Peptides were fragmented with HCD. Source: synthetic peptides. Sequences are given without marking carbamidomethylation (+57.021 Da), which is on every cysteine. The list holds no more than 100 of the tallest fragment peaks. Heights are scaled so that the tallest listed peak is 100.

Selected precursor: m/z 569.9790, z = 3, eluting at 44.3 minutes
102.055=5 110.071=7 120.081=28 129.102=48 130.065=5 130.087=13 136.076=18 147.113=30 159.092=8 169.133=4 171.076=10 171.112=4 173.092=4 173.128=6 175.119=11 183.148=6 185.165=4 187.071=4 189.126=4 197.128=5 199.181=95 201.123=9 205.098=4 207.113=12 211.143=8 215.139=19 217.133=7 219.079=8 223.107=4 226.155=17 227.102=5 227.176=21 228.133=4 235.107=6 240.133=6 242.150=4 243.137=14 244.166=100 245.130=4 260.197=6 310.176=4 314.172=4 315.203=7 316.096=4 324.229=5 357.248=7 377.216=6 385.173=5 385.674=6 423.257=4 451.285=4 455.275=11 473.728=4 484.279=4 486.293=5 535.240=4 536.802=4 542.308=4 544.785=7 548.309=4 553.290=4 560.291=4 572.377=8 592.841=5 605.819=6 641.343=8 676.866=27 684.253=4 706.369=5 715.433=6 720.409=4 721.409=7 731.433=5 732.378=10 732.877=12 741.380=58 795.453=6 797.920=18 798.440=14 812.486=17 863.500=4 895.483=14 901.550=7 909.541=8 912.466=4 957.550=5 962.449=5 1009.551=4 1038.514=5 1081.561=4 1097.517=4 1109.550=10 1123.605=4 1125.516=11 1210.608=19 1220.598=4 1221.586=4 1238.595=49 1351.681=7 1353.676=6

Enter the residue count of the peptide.
It contains 14 residues.

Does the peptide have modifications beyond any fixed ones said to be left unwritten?
No, none.

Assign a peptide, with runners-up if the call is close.
* IIEAASNFRWYLPK	0.99

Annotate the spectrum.
* 102.055 = Imm-E
* 120.081 = Imm-F
* 129.102 = y1-H2O
* 130.087 = y1-NH3
* 136.076 = Imm-Y
* 147.113 = y1
* 159.092 = Imm-W
* 183.148 = LP-CO internal
* 199.181 = a2
* 211.143 = LP internal
* 226.155 = y2-H2O
* 227.176 = b2
* 244.166 = y2
* 314.172 = IEA internal
* 357.248 = y3
* 560.291 = WYLP internal
* 605.819 = y9^2
* 641.343 = y10^2
* 676.866 = y11^2
* 732.378 = y12-H2O^2
* 732.877 = b12^2
* 741.380 = y12^2
* 797.920 = y13^2
* 1009.551 = y7
* 1123.605 = y8
* 1351.681 = b11